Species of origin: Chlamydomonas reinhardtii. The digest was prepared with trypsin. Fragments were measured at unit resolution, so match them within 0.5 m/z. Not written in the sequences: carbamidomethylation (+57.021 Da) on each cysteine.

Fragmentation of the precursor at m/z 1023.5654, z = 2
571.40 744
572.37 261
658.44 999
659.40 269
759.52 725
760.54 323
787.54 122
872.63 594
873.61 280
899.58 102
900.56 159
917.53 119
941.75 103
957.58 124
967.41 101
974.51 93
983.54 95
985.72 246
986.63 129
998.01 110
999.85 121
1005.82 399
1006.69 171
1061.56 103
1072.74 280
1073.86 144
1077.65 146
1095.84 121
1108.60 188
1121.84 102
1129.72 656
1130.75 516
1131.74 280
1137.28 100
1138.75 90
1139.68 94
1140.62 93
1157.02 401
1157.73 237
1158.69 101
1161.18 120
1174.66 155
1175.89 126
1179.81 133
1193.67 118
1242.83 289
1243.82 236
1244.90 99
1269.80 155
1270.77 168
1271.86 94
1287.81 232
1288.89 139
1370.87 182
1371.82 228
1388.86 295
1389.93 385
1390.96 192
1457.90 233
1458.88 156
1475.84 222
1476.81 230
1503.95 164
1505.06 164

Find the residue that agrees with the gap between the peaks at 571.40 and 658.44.
Subtraction gives 87.04, which matches the residue mass of serine (S) (87.03).

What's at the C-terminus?
Arginine, i.e. R.

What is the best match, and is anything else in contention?
1. GGEVSLNFLGSLLTSPLSVR [99%]

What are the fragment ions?
- 571.40: y5
- 658.44: y6
- 759.52: y7
- 872.63: y8
- 985.72: y9
- 1072.74: y10
- 1129.72: y11
- 1242.83: y12
- 1389.93: y13
- 1503.95: y14
- 917.53: b9
- 974.51: b10
- 1061.56: b11
- 1174.66: b12
- 1287.81: b13
- 1388.86: b14
- 1475.84: b15
- 787.54: b8-NH3
- 899.58: b9-H2O
- 900.56: b9-NH3
- 957.58: b10-NH3
- 1157.73: b12-NH3
- 1269.80: b13-H2O
- 1270.77: b13-NH3
- 1370.87: b14-H2O
- 1371.82: b14-NH3
- 1457.90: b15-H2O
- 572.37: y5 iso1
- 659.40: y6 iso1
- 760.54: y7 iso1
- 873.61: y8 iso1
- 986.63: y9 iso1
- 1073.86: y10 iso1
- 1130.75: y11 iso1
- 1158.69: b12-NH3 iso1
- 1243.82: y12 iso1
- 1271.86: b13-NH3 iso1
- 1288.89: b13 iso1
- 1390.96: y13 iso1
- 1476.81: b15 iso1
- 1505.06: y14 iso1

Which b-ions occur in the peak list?
b9, b10, b11, b12, b13, b14 and b15.

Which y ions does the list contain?
y5, y6, y7, y8, y9, y10, y11, y12, y13 and y14.

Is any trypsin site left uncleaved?
Zero missed sites.